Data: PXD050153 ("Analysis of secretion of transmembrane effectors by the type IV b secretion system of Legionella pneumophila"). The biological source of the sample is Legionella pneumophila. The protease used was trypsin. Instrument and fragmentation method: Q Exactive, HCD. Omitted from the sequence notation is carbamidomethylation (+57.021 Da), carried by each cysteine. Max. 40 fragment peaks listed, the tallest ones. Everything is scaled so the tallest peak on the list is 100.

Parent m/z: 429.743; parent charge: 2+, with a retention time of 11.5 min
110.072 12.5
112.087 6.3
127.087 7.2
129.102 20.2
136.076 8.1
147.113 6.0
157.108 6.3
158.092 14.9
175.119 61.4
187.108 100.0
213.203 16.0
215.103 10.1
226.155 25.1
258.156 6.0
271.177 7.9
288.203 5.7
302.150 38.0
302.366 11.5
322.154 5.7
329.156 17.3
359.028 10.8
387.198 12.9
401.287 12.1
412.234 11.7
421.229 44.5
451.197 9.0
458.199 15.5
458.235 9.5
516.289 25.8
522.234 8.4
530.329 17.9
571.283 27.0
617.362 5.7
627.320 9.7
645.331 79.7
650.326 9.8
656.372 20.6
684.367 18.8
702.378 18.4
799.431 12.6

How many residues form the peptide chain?
Length: 7 residues.

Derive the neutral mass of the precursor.
857.471 Da; that is (m/z − 1.00728) times 2.

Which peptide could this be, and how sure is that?
RGDELLR (confidence 99%)

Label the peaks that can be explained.
m/z 112.087: imm(R-17)
m/z 157.108: y1-18
m/z 158.092: y1-17
m/z 175.119: y1
m/z 271.177: y2-17
m/z 288.203: y2
m/z 329.156: b3
m/z 401.287: y3
m/z 421.229: parent-17(2+)
m/z 458.199: b4
m/z 530.329: y4
m/z 571.283: b5
m/z 656.372: a6
m/z 684.367: b6
m/z 702.378: y6

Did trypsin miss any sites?
The sequence shows 1: after R1.

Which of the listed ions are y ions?
y1, y2, y3, y4 and y6.

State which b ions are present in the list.
b3, b4, b5 and b6.

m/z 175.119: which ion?
That peak, m/z 175.119, is y1: the last residue (R), charge 1+.